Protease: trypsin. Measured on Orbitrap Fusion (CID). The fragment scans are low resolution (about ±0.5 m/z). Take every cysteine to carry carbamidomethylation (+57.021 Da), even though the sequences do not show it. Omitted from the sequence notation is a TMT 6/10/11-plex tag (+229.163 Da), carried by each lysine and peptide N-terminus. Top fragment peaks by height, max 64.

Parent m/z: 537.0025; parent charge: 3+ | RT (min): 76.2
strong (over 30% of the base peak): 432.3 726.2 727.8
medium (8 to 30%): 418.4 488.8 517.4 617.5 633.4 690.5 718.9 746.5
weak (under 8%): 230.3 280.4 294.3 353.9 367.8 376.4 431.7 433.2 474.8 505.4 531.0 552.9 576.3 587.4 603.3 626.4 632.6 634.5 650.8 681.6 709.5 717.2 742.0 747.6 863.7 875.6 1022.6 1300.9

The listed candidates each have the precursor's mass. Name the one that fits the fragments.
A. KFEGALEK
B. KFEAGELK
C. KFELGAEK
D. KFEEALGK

KFELGAEK, choice C.

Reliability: very high
Peak labels: 432.3 is b3++ | 633.4 is y4 | 488.8 is b4++ | 746.5 is y5 | 517.4 is b5++ | 617.5 is b7++ | 531.0 is precursor-H2O+++ | 376.4 is y1 | 505.4 is y2 | 552.9 is b6++ | 576.3 is y3 | 367.8 is b2++ | 294.3 is b1++ | 863.7 is b3 | 875.6 is y6 | 1022.6 is y7 | 634.5 is y4 isotope | 747.6 is y5 isotope | 587.4 is b1